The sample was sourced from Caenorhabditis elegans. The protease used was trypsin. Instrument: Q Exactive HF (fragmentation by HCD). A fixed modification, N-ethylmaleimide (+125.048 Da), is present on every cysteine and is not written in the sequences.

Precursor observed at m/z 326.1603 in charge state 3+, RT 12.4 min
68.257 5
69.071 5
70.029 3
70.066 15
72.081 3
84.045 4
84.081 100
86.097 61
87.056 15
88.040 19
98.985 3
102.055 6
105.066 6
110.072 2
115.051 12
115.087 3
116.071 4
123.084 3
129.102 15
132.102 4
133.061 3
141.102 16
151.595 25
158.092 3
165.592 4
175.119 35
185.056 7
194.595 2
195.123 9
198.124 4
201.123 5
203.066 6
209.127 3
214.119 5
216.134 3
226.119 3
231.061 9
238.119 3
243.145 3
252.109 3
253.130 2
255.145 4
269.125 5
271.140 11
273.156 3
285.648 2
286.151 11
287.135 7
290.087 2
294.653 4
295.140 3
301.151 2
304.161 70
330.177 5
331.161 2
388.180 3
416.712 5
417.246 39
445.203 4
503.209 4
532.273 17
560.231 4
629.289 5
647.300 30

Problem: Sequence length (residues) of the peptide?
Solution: It contains 7 residues.

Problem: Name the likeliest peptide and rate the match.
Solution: SK[GG]DDIER
Probability correct: 98%

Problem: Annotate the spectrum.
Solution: Imm-E-H2O 84.05 | Imm-L/I 86.10 | Imm-D 88.04 | Imm-E 102.06 | y1-NH3 158.09 | b2++ 165.59 | y1 175.12 | int DD-CO 203.07 | y3++ 209.13 | int DD 231.06 | y2-H2O 286.15 | y2-NH3 287.14 | y2 304.16 | b2 330.18 | y3 417.25 | b3 445.20 | y4 532.27 | b4 560.23 | y5-H2O 629.29 | y5 647.30

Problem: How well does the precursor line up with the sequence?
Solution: Against the calculated m/z of 326.1613, the error is -3.1 ppm.

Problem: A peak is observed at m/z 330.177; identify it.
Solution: m/z 330.177 represents b2, namely the first 2 residues (SK), charge 1+.